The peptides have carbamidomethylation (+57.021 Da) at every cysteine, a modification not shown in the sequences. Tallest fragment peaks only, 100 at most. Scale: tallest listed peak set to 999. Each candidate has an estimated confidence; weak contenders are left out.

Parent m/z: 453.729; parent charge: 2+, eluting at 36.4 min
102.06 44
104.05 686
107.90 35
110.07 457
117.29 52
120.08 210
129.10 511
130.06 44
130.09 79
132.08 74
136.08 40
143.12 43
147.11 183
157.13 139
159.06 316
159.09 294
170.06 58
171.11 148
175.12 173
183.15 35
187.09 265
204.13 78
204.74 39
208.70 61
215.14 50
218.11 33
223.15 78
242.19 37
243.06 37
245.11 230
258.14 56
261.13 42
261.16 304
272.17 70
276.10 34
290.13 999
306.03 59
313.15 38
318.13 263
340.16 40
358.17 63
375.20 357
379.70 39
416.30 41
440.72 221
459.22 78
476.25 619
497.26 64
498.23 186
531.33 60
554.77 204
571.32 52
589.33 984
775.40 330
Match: MWITNGGK (prob. 0.99)
Molecular formula: C40H63N11O11S
Calculated mass: 905.4429 Da
Matched intensity: 61%
Cleavages seen: 7 of 7
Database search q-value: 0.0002
Protein's organism: Homo sapiens
Stretches of unproven order: none
Fragment assignments: Imm-M (104.05), y1-H2O+ (129.10), y1-NH3+ (130.09), y1+ (147.11), Imm-W (159.09), y2+ (204.13), IT internal (215.14), y3+ (261.16), a2+ (290.13), b2+ (318.13), y4-NH3+ (358.17), y4+ (375.20), y7-NH3++ (379.70), y5-NH3+ (459.22), y5+ (476.25), y6-H2O+ (571.32), y6+ (589.33), y7+ (775.40)

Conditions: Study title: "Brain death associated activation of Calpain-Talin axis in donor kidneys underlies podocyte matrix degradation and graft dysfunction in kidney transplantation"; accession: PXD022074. Organism of origin: Homo sapiens. Sample conditions: run type: fraction series; material: kidney cortex biopsy, pooled; fraction: gel slice 15. Cleaved with trypsin. What were the spectra measured on? Q Exactive HF.